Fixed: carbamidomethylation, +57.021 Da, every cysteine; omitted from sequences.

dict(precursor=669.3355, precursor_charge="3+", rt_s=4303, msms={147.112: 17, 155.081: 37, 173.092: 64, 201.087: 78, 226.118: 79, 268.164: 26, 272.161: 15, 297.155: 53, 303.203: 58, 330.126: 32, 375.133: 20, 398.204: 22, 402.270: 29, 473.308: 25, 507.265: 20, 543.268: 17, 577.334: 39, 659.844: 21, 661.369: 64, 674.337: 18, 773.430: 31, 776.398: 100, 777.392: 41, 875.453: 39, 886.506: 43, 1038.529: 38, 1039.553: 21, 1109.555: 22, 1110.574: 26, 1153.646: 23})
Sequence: AEEAGITPQAYVDGMAVGVK, probability 0.99
Modifications: none
Molecular formula: C87H140N22O30S
Monoisotopic mass: 2004.9826 Da
Mass error: +1.0 ppm
Matched intensity: 68%
Bonds covered: 11 of 19
Species: Streptococcus pneumoniae
Measured neutral mass: 2004.985 Da
Order taken from the database: A1-E2, A4-Q9, G14-M15, G18-V19
Identified fragments: 147.112: y1 | 173.092: a2 | 201.087: b2 | 226.118: internal PQ | 272.161: internal GIT | 297.155: internal PQA | 303.203: y3 | 330.126: b3 | 375.133: internal DGMA | 398.204: internal TPQA | 402.270: y4 | 473.308: y5 | 661.369: y7 | 776.398: y8 | 875.453: y9 | 1038.529: y10 | 1109.555: y11

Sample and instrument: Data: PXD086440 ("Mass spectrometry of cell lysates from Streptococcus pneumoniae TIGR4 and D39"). The study's record names Streptococcus pneumoniae TIGR4 and Streptococcus pneumoniae D39. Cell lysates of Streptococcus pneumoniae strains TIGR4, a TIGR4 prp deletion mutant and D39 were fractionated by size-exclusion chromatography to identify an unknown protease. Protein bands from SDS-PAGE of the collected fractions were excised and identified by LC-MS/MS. The proteins underwent trypsin digestion. Run on Q Exactive HF.